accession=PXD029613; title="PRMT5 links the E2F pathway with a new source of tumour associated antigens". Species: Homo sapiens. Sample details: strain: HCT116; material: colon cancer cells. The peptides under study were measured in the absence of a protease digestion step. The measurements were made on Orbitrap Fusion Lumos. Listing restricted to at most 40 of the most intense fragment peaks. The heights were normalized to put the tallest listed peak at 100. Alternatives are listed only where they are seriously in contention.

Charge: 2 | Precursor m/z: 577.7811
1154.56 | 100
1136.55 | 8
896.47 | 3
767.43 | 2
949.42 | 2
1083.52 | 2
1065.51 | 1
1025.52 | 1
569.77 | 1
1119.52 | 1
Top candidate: EEERREHVA
Confidence: highly likely
Calculated mass: 1153.5476 Da; Share of listed intensity explained: 90%; Bond coverage: 4 of 8; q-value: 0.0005; Source protein: Septin-7 (SEPTIN7, Q16181); Species: Homo sapiens; Residues the ladder does not order: R4-V8
Assignments: 767.43 [y6], 896.47 [y7], 949.42 [b7-NH3], 1025.52 [y8], 1065.51 [b8], 1154.56 [parent]